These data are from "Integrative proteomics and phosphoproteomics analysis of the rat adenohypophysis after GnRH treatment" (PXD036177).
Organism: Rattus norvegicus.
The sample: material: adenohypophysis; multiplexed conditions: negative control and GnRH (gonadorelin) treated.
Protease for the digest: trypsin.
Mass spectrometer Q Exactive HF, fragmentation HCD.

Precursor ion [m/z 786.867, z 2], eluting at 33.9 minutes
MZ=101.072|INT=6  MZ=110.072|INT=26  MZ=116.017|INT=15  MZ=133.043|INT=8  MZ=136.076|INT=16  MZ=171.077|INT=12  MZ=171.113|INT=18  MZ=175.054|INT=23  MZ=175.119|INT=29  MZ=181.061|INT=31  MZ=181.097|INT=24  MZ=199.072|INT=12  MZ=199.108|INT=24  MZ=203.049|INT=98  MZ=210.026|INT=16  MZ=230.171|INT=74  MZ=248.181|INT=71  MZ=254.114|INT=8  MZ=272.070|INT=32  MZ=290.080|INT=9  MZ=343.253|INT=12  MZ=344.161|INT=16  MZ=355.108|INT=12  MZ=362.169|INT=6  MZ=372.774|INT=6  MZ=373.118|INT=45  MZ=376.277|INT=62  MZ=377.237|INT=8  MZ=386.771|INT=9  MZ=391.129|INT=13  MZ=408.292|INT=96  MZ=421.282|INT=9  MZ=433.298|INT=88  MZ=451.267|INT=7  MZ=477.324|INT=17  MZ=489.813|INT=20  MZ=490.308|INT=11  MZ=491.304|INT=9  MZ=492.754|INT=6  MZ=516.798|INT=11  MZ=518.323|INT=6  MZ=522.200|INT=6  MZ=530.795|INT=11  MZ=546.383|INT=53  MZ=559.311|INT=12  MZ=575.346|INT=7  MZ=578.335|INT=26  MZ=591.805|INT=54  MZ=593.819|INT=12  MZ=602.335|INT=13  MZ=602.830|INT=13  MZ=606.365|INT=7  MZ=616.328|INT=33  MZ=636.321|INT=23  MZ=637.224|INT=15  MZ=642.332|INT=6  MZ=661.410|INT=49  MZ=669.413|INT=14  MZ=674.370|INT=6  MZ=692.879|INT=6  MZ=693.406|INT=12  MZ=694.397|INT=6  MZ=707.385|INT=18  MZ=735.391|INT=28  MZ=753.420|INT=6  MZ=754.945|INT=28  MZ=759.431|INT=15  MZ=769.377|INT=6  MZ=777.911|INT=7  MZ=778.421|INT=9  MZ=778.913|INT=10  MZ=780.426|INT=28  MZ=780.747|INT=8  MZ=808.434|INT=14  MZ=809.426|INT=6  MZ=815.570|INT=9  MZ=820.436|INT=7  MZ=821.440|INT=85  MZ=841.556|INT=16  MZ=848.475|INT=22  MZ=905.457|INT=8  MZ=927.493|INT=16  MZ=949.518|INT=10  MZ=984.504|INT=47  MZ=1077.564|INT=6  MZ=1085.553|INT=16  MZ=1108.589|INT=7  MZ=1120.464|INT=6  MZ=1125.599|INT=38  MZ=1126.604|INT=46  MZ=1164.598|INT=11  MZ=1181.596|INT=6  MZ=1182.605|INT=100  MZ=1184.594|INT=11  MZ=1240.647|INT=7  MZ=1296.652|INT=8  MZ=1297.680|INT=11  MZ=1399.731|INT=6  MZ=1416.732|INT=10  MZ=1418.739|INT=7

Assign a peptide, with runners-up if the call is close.
1. [Acetyl]-C[Carbamidomethyl]STPTYC[Carbamidomethyl]DLGK[TMT6plex]: 99%

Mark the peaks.
y1 376.277, y2 433.298, y3 546.383, y4 661.410, y5 821.440, y6 984.504, y6^2 492.754, y7 1085.553, y8 1182.605, y8^2 591.805, y9^2 642.332, b1 203.049, b2 290.080, b3 391.129, y8-H2O 1164.598, b2-H2O 272.070, b3-H2O 373.118, a1 175.054, internal PTY-H2O 344.161, internal PTY 362.169, internal PTYC[Carbamidomethyl] 522.200, Imm-C(cam) 133.043, Imm-Y 136.076, cleaved tag 230.171